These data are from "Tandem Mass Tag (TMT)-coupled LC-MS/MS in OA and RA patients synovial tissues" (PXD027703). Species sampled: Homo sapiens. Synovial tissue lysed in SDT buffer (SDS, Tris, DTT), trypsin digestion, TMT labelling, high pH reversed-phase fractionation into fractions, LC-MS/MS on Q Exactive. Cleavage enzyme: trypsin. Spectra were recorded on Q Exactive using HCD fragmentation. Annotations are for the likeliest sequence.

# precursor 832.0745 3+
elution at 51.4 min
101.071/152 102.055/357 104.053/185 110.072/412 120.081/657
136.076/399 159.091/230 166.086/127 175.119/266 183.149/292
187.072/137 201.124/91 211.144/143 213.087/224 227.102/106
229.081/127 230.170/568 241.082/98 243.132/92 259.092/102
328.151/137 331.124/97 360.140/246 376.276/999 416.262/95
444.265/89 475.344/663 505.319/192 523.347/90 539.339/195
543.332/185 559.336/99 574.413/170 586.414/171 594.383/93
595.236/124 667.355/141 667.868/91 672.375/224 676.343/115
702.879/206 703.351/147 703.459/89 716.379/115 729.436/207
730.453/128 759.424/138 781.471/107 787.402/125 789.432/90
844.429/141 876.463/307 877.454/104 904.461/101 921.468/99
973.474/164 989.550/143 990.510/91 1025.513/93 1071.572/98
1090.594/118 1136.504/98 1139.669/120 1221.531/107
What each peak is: 101.071 [immonium Q] | 102.055 [immonium E] | 104.053 [immonium M] | 175.119 [y1] | 230.170 [cleaved tag] | 416.262 [y3] | 444.265 [b2] | 543.332 [b3] | 672.375 [b4] | 787.402 [b5] | 844.429 [b6] | 973.474 [b7]
Top candidate: (+229.16)-DVVEN(+0.98)GETADQTLSLM(+15.99)EQLR [fair]